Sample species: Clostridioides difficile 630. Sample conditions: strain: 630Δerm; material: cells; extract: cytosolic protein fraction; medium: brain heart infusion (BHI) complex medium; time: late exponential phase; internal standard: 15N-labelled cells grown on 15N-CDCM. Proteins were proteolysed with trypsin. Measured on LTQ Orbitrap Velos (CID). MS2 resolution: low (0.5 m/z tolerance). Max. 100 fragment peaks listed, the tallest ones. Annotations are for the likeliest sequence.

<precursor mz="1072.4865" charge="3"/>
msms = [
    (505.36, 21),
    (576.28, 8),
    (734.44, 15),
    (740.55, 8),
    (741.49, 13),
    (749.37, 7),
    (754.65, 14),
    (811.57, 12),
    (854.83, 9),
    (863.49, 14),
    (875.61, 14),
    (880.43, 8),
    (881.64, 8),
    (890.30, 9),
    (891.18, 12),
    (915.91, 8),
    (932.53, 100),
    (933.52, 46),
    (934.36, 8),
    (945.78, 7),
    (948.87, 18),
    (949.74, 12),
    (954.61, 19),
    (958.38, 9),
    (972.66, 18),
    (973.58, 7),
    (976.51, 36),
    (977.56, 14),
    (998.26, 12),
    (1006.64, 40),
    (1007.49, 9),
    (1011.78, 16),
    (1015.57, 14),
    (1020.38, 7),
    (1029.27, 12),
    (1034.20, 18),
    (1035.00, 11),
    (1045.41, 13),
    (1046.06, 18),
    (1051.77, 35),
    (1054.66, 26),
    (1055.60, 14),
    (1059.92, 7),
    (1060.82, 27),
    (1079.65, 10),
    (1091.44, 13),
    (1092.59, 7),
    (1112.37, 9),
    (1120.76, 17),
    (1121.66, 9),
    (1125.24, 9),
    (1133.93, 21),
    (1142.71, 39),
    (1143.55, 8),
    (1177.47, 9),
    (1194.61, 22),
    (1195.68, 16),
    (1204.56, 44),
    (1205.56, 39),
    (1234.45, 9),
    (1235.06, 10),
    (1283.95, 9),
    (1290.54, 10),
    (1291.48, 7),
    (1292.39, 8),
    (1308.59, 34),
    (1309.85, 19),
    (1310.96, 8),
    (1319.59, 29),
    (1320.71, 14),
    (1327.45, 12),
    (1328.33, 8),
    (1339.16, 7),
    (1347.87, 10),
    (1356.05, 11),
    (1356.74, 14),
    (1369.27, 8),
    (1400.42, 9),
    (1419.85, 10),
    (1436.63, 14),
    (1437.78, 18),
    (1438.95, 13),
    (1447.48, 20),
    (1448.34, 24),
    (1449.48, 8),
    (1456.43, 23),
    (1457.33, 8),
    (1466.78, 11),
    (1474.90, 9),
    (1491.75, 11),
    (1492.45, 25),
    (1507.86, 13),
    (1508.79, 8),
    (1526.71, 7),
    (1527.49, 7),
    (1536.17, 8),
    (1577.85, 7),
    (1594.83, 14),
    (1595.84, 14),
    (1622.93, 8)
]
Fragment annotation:
505.36: y5+
734.44: y7+ +TQ
932.53: y9+ +PT
1079.65: y10+ +M[+15.9949]
1194.61: y11+ +D
1308.59: y12+ +N
1436.63: y13+ +Q
1507.86: y14+ +A
754.65: y14++
811.57: y15++ +N
875.61: y16++ +Q
948.87: y17++ +F
1006.64: y18++ +D
1120.76: y20++ +DI
1327.45: y24++
749.37: b7+
863.49: b8+ +N
976.51: b9+ +I
1091.44: b10+ +D
1204.56: b11+ +I
1319.59: b12+ +D
1466.78: b13+ +F
854.83: b15++ +QN
954.61: b17++ +AQ
1011.78: b18++ +N
1142.71: b20++ +DM[+15.9949]
1292.39: b23++ +PTT
1356.05: b24++ +Q
1456.43: b26++ +SI
1491.75: b27++ +A
1059.92: b19-H2O++
933.52: y9+ isotope
977.56: b9+ isotope
1092.59: b10+ isotope
1195.68: y11+ isotope
1205.56: b11+ isotope
1320.71: b12+ isotope
1508.79: y14+ isotope
Peptide matches:
1) N[+0.9840]GFKDGENIDIDFQNAQNDM[+15.9949]PTTQSIASK [0.65]
2) NGFKDGEN[+0.9840]IDIDFQNAQNDM[+15.9949]PTTQSIASK [0.15]
Measured neutral mass: 3214.438 Da